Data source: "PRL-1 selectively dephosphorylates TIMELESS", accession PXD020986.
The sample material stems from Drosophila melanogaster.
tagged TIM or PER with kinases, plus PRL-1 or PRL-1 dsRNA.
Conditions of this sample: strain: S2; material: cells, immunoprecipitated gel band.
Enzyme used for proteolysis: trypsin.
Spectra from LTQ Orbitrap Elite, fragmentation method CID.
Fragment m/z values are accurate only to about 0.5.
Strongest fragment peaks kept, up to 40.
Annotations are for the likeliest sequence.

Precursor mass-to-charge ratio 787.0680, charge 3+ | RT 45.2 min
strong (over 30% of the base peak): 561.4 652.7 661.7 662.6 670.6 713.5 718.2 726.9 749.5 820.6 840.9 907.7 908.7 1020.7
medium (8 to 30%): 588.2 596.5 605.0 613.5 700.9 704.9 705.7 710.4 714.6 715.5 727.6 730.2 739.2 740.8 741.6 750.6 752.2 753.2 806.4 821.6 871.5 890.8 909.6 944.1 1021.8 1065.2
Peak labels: nothing assigned
Proposed sequence: unidentified
Measured neutral mass: 2358.182 Da